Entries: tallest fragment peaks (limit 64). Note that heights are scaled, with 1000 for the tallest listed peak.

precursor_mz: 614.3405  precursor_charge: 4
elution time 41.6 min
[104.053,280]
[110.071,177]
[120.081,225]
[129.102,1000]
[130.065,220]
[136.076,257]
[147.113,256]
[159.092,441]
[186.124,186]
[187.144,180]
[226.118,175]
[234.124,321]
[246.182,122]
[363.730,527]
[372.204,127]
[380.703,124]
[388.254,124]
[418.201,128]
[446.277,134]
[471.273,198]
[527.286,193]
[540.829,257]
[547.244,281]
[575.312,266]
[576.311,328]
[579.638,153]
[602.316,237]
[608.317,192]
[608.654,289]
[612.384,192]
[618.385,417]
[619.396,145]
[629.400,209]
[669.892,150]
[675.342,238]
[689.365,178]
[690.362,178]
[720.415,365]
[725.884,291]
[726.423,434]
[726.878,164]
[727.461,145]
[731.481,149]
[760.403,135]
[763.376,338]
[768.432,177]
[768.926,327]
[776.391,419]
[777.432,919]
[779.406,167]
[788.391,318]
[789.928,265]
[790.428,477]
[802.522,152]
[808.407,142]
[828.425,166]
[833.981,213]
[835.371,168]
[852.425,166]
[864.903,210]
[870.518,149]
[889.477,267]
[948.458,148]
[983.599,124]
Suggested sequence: GKWVMWLNTDDRLLPGALAAVK, secure
PTMs: none
Elemental formula: C113H180N30O29S
Monoisotopic mass: 2453.3253 Da
Error: +3.1 ppm
Matched intensity: 42%
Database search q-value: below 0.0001
Protein: Glycosyl transferase family 2 (Amuc_1581, B2ULL4)
Protein positions: 81-102
Species: Akkermansia muciniphila
Precursor neutral mass: 2453.333 Da
Residues the ladder does not order: G1-K2, D11-L13, G16-L18
Annotation:
[104.053,280] imm(M)
[110.071,177] ?
[120.081,225] ?
[129.102,1000] y1-H2O
[130.065,220] ?
[136.076,257] ?
[147.113,256] y1
[159.092,441] imm(W)
[186.124,186] b2
[187.144,180] ?
[226.118,175] internal-PGA
[234.124,321] ?
[246.182,122] y2
[363.730,527] y8^2
[372.204,127] b3
[380.703,124] ?
[388.254,124] y4
[418.201,128] ?
[446.277,134] ?
[471.273,198] b4
[527.286,193] ?
[540.829,257] ?
[547.244,281] ?
[575.312,266] ?
[576.311,328] ?
[579.638,153] ?
[602.316,237] b5
[608.317,192] ?
[608.654,289] ?
[612.384,192] y12^2
[618.385,417] ?
[619.396,145] ?
[629.400,209] y7
[669.892,150] y13^2
[675.342,238] ?
[689.365,178] ?
[690.362,178] ?
[720.415,365] y14^2
[725.884,291] ?
[726.423,434] ?
[726.878,164] ?
[727.461,145] ?
[731.481,149] ?
[760.403,135] a6
[763.376,338] ?
[768.432,177] y15-H2O^2
[768.926,327] y15-NH3^2
[776.391,419] ?
[777.432,919] y15^2
[779.406,167] ?
[788.391,318] b6
[789.928,265] ?
[790.428,477] ?
[802.522,152] ?
[808.407,142] b13^2
[828.425,166] ?
[833.981,213] y16^2
[835.371,168] ?
[852.425,166] ?
[864.903,210] ?
[870.518,149] ?
[889.477,267] ?
[948.458,148] ?
[983.599,124] ?
Another precursor seems to contribute: NFKAEVYVLTKEEGGR, charge 3, m/z 613.99; its peaks: y5 547.244, y6 675.342, b6 689.365, y7 776.391, b7 852.425, y8 889.477

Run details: This one is from Akkermansia muciniphila ATCC BAA-835. Sample details: strain: MucT (ATCC BAA-835); material: cells; medium: basal medium; treatment: vehicle control; time: 21 h. The protein sample was treated with trypsin for digestion. Precursors were fragmented using HCD; instrument: Orbitrap Exploris 480.